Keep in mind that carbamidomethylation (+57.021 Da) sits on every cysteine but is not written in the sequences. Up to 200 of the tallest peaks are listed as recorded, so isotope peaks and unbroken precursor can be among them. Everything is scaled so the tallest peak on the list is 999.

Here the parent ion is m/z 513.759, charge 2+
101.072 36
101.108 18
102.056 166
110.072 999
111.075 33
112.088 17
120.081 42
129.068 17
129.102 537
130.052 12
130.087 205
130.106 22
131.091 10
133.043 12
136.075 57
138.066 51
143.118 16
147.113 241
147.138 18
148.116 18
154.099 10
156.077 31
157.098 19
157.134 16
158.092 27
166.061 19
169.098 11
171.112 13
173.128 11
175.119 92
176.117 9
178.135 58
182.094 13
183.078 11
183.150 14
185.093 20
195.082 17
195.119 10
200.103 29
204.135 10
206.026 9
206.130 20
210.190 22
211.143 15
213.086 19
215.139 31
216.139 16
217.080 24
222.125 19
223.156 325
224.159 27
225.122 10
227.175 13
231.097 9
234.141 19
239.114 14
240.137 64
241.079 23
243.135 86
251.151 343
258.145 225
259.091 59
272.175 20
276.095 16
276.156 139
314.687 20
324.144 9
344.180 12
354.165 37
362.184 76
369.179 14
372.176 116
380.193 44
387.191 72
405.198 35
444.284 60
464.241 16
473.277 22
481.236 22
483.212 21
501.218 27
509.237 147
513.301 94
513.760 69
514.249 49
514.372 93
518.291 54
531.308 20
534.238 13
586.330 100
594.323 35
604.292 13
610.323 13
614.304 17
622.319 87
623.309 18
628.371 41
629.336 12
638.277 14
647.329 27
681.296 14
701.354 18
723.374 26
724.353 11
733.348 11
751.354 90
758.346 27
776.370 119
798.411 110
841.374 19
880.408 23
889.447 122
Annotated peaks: y1 = 147.113; y2 = 276.156; y3 = 405.198; y4 = 518.291; y5 = 647.329; y6 = 776.370; y7 = 889.447; b2 = 251.151; b3 = 380.193; b4 = 509.237; b5 = 622.319; b6 = 751.354; b7 = 880.408; y1-H2O = 129.102; y1-NH3 = 130.087; y2-H2O = 258.145; y3-H2O = 387.191; y6-H2O = 758.346; b3-H2O = 362.184; b6-H2O = 733.348; a2 = 223.156; a5 = 594.323; prec++ = 513.760; int(LE-CO) = 215.139; int(LE-H2O) = 225.122; int(EE-CO) = 231.097; int(LE) = 243.135; int(EE) = 259.091; int(LEE-H2O) = 354.165; int(LEE) = 372.176; int(EELE) = 501.218; imm K = 101.108; imm E = 102.056; imm H = 110.072; imm H 13C = 111.075; y1-H2O 13C = 130.106; y1-NH3 13C = 131.091; y1 13C = 148.116; a2 13C = 224.159
Suggested sequence: HLEELEEK, probability 99%
Mods: none
Calculated mass: 1025.5029 Da
Share of listed intensity explained: 71%
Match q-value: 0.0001
From protein: G3BP stress granule assembly factor 2 (G3bp2, A0ABK0L449)
Precursor neutral mass: 1025.503 Da

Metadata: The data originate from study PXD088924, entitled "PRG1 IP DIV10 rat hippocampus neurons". The material is from Rattus norvegicus. The sample: material: primary hippocampal neurons, immunoprecipitate; time: 10 days in vitro. Enzymatic digestion was performed using trypsin. Which instrument? Q Exactive HF-X. Fragment peaks have been charge-reduced to 1+ wherever their charge could be determined.